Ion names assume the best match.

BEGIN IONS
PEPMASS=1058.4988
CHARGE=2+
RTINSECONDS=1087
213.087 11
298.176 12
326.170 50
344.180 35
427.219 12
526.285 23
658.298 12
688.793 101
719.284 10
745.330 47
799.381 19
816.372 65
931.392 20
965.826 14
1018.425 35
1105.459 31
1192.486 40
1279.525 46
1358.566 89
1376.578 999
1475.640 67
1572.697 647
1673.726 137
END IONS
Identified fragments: 658.30 is y6; 745.33 is y7 +S; 816.37 is y8 +A; 931.39 is y9 +D; 1018.43 is y10 +S; 1105.46 is y11 +S; 1192.49 is y12 +S; 1279.53 is y13 +S; 1376.58 is y14 +P; 688.79 is y14^2; 1475.64 is y15 +V; 1572.70 is y16 +P; 1673.73 is y17 +T; 344.18 is b3 +ETL; 1358.57 is y14-18; 213.09 is b2-18; 326.17 is b3-18; 526.29 is b5-18; 298.18 is internal VTP
Interpretation: ETLVTPVPSSSSDASSSSYSK
Confidence in the match: 99%
Other candidates: nothing close
Modified residues: none
Elemental formula: C88H142N22O38
Mass error: -1.2 ppm
Explained intensity: 98%
Bonds covered: 13 of 20
Measured neutral mass: 2114.983 Da
Residues whose order the peaks leave open: E1-L3, S16-K21

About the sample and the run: Biological source: Polytomella sp. SAG 198.80. Experimental condition: strain: SAG 198.80; material: cells; medium: HAP medium with acetate (1 gC/L); time: exponential growth phase. Digestion of the proteins employed trypsin. Acquisition instrument: Q Exactive HF.